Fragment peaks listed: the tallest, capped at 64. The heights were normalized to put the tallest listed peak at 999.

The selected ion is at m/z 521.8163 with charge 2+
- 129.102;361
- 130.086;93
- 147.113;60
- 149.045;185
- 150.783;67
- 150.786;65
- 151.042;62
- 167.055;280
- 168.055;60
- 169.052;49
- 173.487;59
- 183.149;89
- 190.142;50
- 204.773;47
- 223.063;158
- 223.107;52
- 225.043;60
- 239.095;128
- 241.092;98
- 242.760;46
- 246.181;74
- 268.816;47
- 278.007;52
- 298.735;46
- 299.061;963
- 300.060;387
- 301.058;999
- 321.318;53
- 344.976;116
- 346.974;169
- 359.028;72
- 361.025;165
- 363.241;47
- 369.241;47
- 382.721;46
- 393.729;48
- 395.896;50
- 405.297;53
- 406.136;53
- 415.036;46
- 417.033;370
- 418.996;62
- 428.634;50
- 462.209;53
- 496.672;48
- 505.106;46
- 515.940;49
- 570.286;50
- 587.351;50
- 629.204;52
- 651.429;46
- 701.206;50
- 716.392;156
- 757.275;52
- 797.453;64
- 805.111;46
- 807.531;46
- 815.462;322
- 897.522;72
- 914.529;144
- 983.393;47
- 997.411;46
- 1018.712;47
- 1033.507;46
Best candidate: KVVEGAAAAVK [good]
Formula: C46H83N13O14
Theoretical neutral mass: 1041.6182 Da
Error: -0.2 ppm
Bond coverage: 6 of 10
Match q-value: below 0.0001
From protein: TROVE domain-containing protein (CHLRE_17g726850v5, A0A2K3CQP7)
Order taken from the database: G5-A9
Assignments: 129.102 y1-H2O; 130.086 y1-NH3; 147.113 y1; 246.181 y2; 587.351 y7; 716.392 y8; 797.453 b9; 815.462 y9; 914.529 y10

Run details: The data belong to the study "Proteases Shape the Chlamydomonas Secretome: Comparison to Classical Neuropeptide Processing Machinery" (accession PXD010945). Organism: Chlamydomonas reinhardtii. Soluble secretome of mating Chlamydomonas reinhardtii gametes (plus and minus mixed) was analysed to find proteases and cleaved extracellular matrix proteins such as pherophorins. Proteins were fractionated by SDS-PAGE gel slices and identified by LC-MS/MS. Runs are replicate secretome preparations without a comparison between conditions. Sample conditions: material: soluble secretome of mating gametes; extract: SDS-PAGE gel slice, tryptic digest. The peptides come from proteins digested with trypsin. Instrument used: Orbitrap Fusion.